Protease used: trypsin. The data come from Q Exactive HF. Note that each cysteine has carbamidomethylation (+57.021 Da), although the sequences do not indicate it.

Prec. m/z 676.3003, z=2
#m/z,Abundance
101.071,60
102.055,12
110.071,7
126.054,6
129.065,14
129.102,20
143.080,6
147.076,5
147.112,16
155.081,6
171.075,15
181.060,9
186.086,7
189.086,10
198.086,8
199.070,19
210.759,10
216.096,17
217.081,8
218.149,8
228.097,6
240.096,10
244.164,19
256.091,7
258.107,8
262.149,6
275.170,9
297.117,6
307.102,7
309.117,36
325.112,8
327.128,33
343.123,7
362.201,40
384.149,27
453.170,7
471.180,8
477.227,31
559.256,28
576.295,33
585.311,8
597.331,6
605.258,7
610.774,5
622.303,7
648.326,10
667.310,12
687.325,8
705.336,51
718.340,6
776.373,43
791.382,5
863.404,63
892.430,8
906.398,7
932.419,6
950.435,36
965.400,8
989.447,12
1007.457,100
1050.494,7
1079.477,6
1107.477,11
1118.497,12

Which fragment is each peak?
y1 147.112
y2 218.149
y3 275.170
y4 362.201
y5 477.227
y6 576.295
y7 705.336
y8 776.373
y9 863.404
y10 950.435
y11 1007.457
b2 217.081
y1-H2O 129.102
y7-H2O 687.325
y10-H2O 932.419
y11-H2O 989.447
y12-NH3 1118.497
y12-H2O(2+) 559.256
b2-H2O 199.070
b3-H2O 327.128
b4-H2O 384.149
b5-H2O 471.180
a1 102.055
a2 189.086
int(GA) 129.065
int(QG) 186.086
int(SQ-H2O) 198.086
int(SQ) 216.096
Imm-Q 101.071

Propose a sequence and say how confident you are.
1) ESQGSSAEVDSGAK, probability 99%

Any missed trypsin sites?
No site was missed.

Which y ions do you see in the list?
y1, y2, y3, y4, y5, y6, y7, y8, y9, y10 and y11.

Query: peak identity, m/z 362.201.
Identity of m/z 362.201: y4 - the last 4 residues (SGAK), charge 1+.